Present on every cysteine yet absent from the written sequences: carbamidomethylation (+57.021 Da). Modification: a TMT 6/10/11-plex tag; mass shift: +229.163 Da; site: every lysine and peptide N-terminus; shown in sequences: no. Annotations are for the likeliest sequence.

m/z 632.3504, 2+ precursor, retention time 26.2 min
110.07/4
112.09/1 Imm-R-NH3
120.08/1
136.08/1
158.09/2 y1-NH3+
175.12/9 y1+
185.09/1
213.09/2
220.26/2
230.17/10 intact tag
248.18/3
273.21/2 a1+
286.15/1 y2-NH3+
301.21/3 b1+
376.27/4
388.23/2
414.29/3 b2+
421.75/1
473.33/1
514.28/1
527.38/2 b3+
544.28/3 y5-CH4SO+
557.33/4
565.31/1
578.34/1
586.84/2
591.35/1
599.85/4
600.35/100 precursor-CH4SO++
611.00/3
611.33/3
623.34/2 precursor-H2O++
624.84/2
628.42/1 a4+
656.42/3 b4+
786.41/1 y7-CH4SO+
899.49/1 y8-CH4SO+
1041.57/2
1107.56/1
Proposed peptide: ALLEM[Oxidation]GTQR [probable]
Mods: oxidation on M5
Molecular formula: C50[13C]4H95N14[15N]O17S
Calculated monoisotopic mass: 1262.6856 Da
Precursor mass error: +0.5 ppm
Intensity explained: 75%
Cleavages seen: 5 of 8
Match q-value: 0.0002

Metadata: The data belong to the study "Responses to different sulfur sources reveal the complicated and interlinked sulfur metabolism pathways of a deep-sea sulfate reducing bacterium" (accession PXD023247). Material from Oceanidesulfovibrio marinus was analysed. Conditions of this sample: run type: fraction series; strain: CS1; material: cells. Digestion was done with trypsin. Recorded with HCD fragmentation (instrument: Q Exactive Plus).